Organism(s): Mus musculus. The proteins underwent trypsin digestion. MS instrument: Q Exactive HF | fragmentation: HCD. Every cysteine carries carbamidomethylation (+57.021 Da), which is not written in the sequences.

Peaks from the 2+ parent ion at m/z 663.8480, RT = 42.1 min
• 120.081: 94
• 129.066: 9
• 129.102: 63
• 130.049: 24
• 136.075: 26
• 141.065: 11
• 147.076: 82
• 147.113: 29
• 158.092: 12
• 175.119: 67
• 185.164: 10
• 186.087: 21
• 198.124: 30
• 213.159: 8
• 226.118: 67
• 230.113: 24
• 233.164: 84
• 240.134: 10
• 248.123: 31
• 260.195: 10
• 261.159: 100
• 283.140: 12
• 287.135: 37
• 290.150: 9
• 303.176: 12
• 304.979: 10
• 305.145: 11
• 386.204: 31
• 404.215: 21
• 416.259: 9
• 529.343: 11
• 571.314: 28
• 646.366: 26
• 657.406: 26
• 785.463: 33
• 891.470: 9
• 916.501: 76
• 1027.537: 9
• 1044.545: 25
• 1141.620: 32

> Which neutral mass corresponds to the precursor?
1325.681 Da, found by subtracting 1.00728 from the m/z and multiplying the difference by 2.

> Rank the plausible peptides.
  ANPQMQQLIQR (almost certain)

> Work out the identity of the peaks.
158.09 (a2), 175.12 (y1), 186.09 (b2), 283.14 (b3), 303.18 (y2), 416.26 (y3), 529.34 (y4), 571.31 (y9^2), 657.41 (y5), 785.46 (y6), 916.50 (y7), 1027.54 (y8-NH3), 1044.55 (y8), 1141.62 (y9)

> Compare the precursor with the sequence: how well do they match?
The mass error is -4.5 ppm, as the calculated m/z is 663.8510.

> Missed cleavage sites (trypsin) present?
No missed sites.